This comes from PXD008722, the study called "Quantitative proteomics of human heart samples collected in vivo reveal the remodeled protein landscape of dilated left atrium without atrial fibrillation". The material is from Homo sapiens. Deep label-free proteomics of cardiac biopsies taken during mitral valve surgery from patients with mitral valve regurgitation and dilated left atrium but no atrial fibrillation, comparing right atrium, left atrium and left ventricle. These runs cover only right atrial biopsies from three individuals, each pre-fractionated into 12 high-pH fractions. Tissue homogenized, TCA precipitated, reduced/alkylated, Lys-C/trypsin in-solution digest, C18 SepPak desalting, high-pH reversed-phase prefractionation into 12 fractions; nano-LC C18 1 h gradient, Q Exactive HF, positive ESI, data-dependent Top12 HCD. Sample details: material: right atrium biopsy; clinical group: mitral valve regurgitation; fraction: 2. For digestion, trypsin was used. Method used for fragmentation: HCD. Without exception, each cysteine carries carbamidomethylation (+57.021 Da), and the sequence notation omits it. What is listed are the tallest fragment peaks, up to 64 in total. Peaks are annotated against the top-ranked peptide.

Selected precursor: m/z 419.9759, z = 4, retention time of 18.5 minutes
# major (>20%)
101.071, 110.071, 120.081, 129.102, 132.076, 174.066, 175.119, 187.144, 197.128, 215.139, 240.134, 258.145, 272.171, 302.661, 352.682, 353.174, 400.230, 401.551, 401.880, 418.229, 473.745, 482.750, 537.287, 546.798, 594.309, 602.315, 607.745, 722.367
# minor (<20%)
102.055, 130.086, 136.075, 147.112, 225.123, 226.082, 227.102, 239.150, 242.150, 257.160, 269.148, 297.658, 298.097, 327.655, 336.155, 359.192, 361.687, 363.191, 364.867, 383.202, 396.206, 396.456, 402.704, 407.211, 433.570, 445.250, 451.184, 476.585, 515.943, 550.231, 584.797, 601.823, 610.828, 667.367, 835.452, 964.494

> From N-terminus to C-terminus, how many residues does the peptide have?
Number of residues: 14.

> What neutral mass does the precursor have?
1675.874 Da, from (m/z − 1.00728) × 4.

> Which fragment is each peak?
y1+ +R 175.12, y2+ +P 272.17, y3+ +Q 400.23, y4+ +H 537.29, y4++ 269.15, y5+ +G 594.31, y5++ 297.66, y6+ +Q 722.37, y6++ 361.69, y7+ +I 835.45, y7++ 418.23, y8+ +E 964.49, y8++ 482.75, y9++ +K 546.80, y9+++ 364.87, y10++ +Q 610.83, y11++ +L 667.37, y11+++ 445.25, y3-NH3+ 383.20, y6-NH3++ 353.17, y8-H2O++ 473.75, y10-H2O++ 601.82, y10-NH3++ 602.32, b2-NH3+ 226.08, int. TL-CO 187.14, int. TL-H2O 197.13, int. TL 215.14, int. KE-H2O 240.13, int. LQ 242.15, int. QK 257.16, int. KE 258.15, Q immonium 101.07, E immonium 102.06, H immonium 110.07

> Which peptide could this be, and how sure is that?
NQTLQKEIQGHQPR
Chance of being right: 0.99